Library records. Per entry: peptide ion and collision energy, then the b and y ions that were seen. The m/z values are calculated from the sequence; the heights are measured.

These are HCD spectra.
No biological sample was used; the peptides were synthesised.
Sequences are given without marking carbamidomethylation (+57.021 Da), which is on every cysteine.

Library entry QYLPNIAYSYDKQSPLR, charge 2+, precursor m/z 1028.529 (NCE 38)
175.1190 | 16% y1
292.1292 | 63% b2
385.2558 | 20% y3
405.2133 | 47% b3
472.2878 | 20% y4
600.3464 | 13% y5
728.4413 | 100% y6
777.8992 | 3% y13++
826.4255 | 17% y14++
843.4683 | 15% y7
1006.5316 | 19% y8
1093.5636 | 57% y9
1256.6270 | 60% y10
1327.6641 | 73% y11
1440.7482 | 12% y12
1554.7911 | 4% y13
1651.8439 | 48% y14

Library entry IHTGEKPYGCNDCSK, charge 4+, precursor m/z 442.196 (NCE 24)
147.1128 | 27% y1
197.5914 | 4% y3++
234.1448 | 47% y2
251.1503 | 71% b2
255.1048 | 8% y4++
269.6346 | 4% b5++
312.1263 | 8% y5++
328.5030 | 2% b9+++
333.6821 | 3% b6++
352.1979 | 11% b3
382.2085 | 3% b7++
394.1755 | 92% y3
409.2194 | 4% b4
458.2032 | 11% b12+++
463.7402 | 38% b8++
492.2509 | 100% b9++
509.2024 | 63% y4
538.2620 | 23% b5
572.2662 | 44% b10++
623.2454 | 44% y5
629.2877 | 23% b11++
666.3569 | 7% b6
686.8011 | 34% b12++

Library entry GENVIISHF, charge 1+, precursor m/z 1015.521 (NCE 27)
301.1143 | 13% b3
303.1452 | 82% y2
390.1772 | 100% y3
400.1827 | 60% b4
503.2613 | 76% y4
513.2667 | 62% b5
616.3453 | 26% y5
626.3508 | 14% b6
713.3828 | 21% b7
829.4567 | 14% y7
850.4418 | 32% b8

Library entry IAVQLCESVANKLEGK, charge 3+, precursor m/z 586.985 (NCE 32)
147.1128 | 40% y1
185.1284 | 100% b2
204.1343 | 29% y2
284.1969 | 20% b3
333.1768 | 13% y3
446.2609 | 11% y4
574.3559 | 10% y5
617.8085 | 24% y11++
674.3505 | 71% y12++
738.3798 | 27% y13++
759.4359 | 28% y7
787.9140 | 45% y14++
823.4326 | 55% y15++
858.5043 | 10% y8
1074.5790 | 18% y10
1234.6096 | 21% y11
1347.6937 | 12% y12